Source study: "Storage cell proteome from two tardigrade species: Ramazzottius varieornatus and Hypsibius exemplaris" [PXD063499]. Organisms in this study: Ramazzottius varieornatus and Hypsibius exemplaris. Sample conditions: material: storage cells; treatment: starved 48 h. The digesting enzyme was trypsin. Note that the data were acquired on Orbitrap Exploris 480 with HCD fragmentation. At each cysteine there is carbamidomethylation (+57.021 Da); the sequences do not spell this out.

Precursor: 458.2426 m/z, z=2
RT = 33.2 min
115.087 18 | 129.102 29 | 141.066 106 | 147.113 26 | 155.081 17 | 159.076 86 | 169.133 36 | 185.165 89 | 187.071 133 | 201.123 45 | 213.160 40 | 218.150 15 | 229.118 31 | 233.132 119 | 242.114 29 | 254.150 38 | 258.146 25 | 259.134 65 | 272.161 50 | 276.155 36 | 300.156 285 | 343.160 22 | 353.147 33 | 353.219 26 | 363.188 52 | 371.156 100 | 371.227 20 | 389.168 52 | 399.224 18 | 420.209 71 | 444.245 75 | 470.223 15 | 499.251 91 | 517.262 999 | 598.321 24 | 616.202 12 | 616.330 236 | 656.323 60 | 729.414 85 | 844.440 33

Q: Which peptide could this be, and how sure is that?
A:
- ADIVPGSEK [99%]

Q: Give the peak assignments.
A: 517.262: y5; 300.156: b3; 616.330: y6; 187.071: b2; 371.156: int(PGSE); 499.251: y5-H2O; 185.165: int(IV-CO); 159.076: a2; 729.414: y7; 420.209: y4; 259.134: y5 2+; 363.188: y3; 272.161: a3; 201.123: int(DI-CO); 213.160: int(IV); 254.150: int(VPG); 276.155: y2; 844.440: y8; 229.118: int(DI); 242.114: int(PGS); 129.102: y1-H2O; 147.113: y1; 258.146: y2-H2O; 598.321: y6-H2O; 371.227: a4; 399.224: b4; 155.081: int(PG)

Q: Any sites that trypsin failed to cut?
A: No, none.

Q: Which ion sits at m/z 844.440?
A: Assignment for m/z 844.440: y8, i.e. the last 8 residues (DIVPGSEK), charge 1+.

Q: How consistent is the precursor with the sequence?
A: Theory gives m/z 458.2427; the error is then -0.3 ppm.

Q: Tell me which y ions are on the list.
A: y1, y2, y3, y4, y5, y6, y7 and y8.